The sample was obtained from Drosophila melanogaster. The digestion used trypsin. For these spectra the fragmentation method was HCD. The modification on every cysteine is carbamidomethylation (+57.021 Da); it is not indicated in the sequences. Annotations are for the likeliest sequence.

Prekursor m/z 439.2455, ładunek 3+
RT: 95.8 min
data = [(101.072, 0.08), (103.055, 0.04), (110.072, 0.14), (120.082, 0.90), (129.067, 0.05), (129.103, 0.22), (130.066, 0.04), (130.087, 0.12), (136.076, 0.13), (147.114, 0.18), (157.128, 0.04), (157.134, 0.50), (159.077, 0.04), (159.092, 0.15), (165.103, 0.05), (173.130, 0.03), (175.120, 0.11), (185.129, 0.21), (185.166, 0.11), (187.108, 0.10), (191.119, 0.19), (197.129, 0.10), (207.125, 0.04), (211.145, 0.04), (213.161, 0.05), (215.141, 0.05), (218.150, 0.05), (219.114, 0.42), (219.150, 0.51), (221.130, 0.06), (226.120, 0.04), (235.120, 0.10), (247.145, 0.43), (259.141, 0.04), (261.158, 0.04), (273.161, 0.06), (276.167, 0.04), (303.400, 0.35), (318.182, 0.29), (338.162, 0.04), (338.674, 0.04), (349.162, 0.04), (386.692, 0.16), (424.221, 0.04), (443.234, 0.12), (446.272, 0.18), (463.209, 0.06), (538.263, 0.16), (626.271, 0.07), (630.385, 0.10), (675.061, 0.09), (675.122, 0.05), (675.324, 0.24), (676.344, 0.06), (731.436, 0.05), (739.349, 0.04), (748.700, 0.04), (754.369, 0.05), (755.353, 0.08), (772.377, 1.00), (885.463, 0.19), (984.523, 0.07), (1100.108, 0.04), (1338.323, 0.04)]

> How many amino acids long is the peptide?
It contains 11 residues.

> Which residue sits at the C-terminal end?
Lysine (K).

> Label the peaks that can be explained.
y1 147.11; y3 424.22; y4 538.26; y5 675.32; y5^2 338.16; y6 772.38; y6^2 386.69; y7 885.46; y7^2 443.23; y8 984.52; b2 185.13; y1-H2O 129.10; y1-NH3 130.09; y6-NH3 755.35; a2 157.13; VL-CO internal 185.17; AF-CO internal 191.12; PH-CO internal 207.13; LP internal 211.15; VL internal 213.16; AF internal 219.11; FV-CO internal 219.15; PH internal 235.12; FV internal 247.15; AFV internal 318.18; PHN internal 349.16; PHNN internal 463.21; PHNNY internal 626.27; imm H 110.07; imm F 120.08; imm Y 136.08

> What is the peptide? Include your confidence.
LAFVLPHNNYK (99%)

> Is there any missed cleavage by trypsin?
No missed sites.

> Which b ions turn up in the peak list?
b2.

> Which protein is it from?
Venom dipeptidyl peptidase 4 (ome, A2RVG6), residues 624 to 634.